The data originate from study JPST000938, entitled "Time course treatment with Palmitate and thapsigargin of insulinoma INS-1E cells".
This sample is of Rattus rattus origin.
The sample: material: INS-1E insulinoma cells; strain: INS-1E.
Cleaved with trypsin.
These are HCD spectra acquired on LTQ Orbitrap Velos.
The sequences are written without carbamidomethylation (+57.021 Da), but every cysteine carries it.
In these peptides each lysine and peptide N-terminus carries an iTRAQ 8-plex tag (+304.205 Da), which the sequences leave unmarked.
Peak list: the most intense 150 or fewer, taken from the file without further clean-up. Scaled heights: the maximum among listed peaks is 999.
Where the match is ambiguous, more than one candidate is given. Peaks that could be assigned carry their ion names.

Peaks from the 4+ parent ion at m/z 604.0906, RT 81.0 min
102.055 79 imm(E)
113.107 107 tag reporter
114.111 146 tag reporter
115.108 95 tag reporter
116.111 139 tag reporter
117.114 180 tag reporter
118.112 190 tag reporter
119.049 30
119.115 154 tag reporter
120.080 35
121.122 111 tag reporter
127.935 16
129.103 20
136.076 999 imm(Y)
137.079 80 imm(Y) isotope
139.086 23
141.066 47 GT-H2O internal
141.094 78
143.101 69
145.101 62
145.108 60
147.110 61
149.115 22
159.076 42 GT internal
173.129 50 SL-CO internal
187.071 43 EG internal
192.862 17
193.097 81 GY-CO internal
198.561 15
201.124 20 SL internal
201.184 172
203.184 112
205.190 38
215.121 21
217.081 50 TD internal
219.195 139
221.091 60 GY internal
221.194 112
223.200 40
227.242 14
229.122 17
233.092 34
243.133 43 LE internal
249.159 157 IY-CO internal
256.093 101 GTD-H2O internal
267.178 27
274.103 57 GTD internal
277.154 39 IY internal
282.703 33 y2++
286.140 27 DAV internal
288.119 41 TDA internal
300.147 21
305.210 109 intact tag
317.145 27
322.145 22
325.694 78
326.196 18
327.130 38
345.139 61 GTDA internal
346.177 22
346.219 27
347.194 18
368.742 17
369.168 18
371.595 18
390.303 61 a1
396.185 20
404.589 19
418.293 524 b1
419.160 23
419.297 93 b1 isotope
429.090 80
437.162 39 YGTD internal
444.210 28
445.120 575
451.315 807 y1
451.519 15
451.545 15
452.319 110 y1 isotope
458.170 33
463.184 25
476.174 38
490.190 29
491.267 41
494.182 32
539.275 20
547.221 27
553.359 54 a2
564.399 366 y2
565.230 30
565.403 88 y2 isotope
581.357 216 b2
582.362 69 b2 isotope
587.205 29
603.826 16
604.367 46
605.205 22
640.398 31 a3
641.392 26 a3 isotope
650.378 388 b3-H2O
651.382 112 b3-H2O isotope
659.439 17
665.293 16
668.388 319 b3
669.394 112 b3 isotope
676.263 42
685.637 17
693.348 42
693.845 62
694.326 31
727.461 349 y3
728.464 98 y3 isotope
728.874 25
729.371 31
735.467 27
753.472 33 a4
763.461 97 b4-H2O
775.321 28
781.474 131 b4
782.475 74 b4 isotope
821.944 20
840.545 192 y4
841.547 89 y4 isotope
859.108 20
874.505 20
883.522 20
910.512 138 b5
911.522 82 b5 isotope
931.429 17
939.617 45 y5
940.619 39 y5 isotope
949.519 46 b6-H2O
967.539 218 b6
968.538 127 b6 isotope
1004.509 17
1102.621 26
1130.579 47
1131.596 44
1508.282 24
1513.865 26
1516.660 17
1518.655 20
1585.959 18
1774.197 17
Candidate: LYSLEGYGTDAVIYIK
Reliability: confident
Runners-up: none close
PTMs: only the fixed ones
Molecular formula: C99[13C]14H177N23[15N]2O32
Precursor error: -2.9 ppm
Matched intensity: 71%
Bonds covered: 11 of 15
Measured neutral mass: 2412.333 Da
Order not fixed by the main ion series: Y7-A11